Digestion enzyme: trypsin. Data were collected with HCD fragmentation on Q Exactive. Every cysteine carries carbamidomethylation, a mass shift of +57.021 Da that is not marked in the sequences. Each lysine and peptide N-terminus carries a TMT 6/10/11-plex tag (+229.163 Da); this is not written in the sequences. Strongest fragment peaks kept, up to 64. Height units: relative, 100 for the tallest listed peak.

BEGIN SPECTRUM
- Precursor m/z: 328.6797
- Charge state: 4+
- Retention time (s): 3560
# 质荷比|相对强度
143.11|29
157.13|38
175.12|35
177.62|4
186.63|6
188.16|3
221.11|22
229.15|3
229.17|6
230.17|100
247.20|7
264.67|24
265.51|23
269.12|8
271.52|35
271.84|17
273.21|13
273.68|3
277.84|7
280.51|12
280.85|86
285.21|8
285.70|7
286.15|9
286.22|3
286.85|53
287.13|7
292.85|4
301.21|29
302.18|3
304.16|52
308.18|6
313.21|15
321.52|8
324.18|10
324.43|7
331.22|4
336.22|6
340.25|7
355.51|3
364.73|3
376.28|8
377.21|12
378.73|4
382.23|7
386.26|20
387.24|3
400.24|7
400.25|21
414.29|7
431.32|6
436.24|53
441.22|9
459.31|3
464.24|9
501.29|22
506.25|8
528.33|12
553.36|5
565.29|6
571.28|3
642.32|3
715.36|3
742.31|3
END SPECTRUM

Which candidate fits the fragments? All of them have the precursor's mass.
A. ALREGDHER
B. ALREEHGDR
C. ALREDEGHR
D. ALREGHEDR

Answer: A, ALREGDHER.

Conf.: 99%
What each peak is: y1 (175.12); y3^2 (221.11); whole tag (230.17); a1 (273.21); b3^2 (285.70); y2-H2O (286.15); y2-NH3 (287.13); b1 (301.21); y2 (304.16); precursor-H2O^4 (324.18); precursor-H2O^4+i (324.43); b5^2 (378.73); b2 (414.29); b6^2 (436.24); y3 (441.22); y8^2 (506.25); b3-NH3 (553.36); y6 (742.31)